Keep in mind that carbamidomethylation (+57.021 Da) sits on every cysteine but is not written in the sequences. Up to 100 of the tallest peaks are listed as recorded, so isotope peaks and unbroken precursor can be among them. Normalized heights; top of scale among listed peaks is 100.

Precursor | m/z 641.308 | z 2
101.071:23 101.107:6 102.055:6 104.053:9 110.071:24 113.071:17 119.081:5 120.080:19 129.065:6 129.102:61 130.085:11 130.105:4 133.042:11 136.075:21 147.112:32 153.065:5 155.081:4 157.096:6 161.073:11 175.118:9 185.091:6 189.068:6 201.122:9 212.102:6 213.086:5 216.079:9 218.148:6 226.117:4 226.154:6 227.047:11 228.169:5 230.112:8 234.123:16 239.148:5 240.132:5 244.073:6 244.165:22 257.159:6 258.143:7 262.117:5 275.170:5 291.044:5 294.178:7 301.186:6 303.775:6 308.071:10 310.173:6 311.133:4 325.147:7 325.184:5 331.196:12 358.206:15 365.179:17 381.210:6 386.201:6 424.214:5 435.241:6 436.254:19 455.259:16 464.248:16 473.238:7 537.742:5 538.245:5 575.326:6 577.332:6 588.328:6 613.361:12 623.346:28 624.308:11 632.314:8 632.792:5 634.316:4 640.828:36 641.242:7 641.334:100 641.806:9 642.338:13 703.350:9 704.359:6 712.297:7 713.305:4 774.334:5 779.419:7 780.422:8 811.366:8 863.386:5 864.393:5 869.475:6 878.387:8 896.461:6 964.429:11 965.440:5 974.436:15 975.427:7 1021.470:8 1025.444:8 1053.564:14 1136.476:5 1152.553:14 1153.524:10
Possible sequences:
#1 KQFDEMVEQK (prob. 99%)
Modifications: none | Chemical formula: C55H88N14O19S | Theoretical neutral mass: 1280.6071 Da | Share of listed intensity explained: 23% | Backbone bonds with an ion: 6 of 9 | Protein: Eukaryotic translation initiation factor 3 subunit A (LOC116287107, A0A6P8H2E0) | Specificity: one end was not made by the enzyme
Matched peaks: 101.071 = immonium Q | 101.107 = a1 | 102.055 = immonium E | 104.053 = immonium M | 120.080 = immonium F | 129.102 = y1-H2O | 130.085 = y1-NH3 | 130.105 = y1-H2O 13C | 147.112 = y1 | 239.148 = b2-H2O | 240.132 = b2-NH3 | 257.159 = b2 | 258.143 = y2-NH3 | 275.170 = y2 | 386.201 = y3-H2O | 632.792 = prec-NH3++ | 634.316 = y5 | 878.387 = y7 | 1025.444 = y8 | 1136.476 = y9-NH3 | 1153.524 = y9

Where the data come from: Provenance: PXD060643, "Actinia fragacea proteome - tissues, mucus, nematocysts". Sample source (organism): Actinia fragacea. Experimental condition: extract: SDT buffer protein extract, trypsin digest. Proteins were subjected to digestion with trypsin. MS2 spectra: HCD, acquired on Q Exactive HF.